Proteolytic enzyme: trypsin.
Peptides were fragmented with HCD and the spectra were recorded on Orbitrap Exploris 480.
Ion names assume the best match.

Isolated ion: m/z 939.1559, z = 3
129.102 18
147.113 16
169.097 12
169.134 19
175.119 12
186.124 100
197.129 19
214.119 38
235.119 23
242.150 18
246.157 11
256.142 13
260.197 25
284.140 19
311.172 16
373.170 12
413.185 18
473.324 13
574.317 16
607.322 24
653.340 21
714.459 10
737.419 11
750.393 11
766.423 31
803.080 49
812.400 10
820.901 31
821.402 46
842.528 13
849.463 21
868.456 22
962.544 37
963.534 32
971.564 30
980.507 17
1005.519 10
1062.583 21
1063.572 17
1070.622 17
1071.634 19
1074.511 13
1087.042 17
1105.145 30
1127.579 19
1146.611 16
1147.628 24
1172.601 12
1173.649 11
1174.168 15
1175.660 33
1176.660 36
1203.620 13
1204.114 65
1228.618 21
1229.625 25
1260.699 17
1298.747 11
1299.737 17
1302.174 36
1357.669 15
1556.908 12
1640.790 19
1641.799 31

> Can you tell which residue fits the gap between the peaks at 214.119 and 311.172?
Here the gap is 97.053, a match for proline (P) with its residue mass of 97.053.

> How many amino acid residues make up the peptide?
The peptide has 24 residues.

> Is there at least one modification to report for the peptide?
None.

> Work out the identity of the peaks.
129.102 (y1-18); 147.113 (y1); 186.124 (a2); 214.119 (b2); 260.197 (y2); 311.172 (b3); 413.185 (int(PWE)); 653.340 (int(PHYGVV)); 737.419 (y6); 812.400 (y13-17(2+)); 820.901 (y13(2+)); 821.402 (y13(2+) isotope); 980.507 (y8); 1062.583 (b10); 1127.579 (y9); 1175.660 (b11); 1176.660 (b11 isotope); 1203.620 (y20(2+)); 1228.618 (y10); 1229.625 (y10 isotope); 1357.669 (y11); 1640.790 (y13); 1641.799 (y13 isotope)

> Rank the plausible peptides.
NVPVPHYGVVLPWETFENFSKDLK (secure, 99%)

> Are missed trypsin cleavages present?
1 missed, following K21.

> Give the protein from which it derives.
Glyoxalase/bleomycin resistance protein/dioxygenase (Celly_2196, F0RF42, Cellulophaga lytica), residues 71 to 94.

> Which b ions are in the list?
b2, b3, b10 and b11.